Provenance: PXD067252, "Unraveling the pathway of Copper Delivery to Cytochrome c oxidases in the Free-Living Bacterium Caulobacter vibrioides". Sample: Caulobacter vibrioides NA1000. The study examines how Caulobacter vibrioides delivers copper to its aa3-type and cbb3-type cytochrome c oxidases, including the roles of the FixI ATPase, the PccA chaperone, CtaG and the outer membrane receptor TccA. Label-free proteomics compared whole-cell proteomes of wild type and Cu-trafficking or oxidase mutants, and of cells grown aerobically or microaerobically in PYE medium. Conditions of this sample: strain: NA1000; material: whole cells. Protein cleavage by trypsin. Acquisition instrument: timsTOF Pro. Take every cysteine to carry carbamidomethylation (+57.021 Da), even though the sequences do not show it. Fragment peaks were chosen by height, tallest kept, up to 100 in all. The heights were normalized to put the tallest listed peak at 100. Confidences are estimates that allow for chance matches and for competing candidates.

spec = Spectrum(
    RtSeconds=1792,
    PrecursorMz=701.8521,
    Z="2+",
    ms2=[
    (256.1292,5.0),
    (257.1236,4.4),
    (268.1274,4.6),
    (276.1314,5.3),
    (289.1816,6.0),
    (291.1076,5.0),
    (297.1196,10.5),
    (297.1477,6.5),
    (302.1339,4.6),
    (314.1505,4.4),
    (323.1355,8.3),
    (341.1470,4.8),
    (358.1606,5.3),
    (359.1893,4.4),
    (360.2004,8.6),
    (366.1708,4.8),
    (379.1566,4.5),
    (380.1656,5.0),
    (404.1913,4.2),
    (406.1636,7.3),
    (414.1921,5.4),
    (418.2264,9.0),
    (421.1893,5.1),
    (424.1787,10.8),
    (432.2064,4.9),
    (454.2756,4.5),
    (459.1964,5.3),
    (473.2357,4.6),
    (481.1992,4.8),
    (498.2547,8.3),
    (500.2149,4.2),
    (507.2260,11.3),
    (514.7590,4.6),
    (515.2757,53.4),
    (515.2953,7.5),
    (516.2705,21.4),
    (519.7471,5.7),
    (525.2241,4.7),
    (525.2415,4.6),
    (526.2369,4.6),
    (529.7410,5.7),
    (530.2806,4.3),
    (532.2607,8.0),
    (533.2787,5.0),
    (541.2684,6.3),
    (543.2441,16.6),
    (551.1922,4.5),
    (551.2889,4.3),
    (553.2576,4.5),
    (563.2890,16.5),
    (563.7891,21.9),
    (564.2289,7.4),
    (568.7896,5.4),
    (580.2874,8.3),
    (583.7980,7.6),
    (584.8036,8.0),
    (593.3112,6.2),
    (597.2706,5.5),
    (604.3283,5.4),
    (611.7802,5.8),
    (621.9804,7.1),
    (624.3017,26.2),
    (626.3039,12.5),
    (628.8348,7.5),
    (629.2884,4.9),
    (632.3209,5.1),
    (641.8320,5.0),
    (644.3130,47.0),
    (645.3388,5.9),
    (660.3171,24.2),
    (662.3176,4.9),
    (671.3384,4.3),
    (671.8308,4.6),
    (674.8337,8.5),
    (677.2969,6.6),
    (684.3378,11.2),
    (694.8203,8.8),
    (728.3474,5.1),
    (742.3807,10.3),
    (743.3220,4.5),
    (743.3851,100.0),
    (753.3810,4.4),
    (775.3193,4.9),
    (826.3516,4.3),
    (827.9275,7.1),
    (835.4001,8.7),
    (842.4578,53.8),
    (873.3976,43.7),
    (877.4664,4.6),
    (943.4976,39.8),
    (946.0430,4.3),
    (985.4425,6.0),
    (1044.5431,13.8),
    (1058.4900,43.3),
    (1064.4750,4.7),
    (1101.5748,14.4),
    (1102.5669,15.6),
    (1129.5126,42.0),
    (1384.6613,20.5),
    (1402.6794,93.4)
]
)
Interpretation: EATGTTVVEPGWR
Match confidence: 0.99
PTMs: none
Chemical formula: C61H95N17O21
Theoretical neutral mass: 1401.6888 Da
Precursor error: +0.6 ppm
Share of listed intensity explained: 34%
Bonds covered: 8 of 12
Organism: Caulobacter vibrioides
Residues whose order the peaks leave open: E1-T3, G11-R13
Peak annotations: [(302.1339, "b3"), (341.1470, "b4-H2O"), (418.2264, "y3"), (498.2547, "y4-NH3"), (515.2757, "y4"), (543.2441, "b6-H2O"), (551.2889, "y10++"), (626.3039, "y5-H2O"), (644.3130, "y5"), (660.3171, "b7"), (743.3851, "y6"), (842.4578, "y7"), (943.4976, "y8"), (1044.5431, "y9"), (1101.5748, "y10")]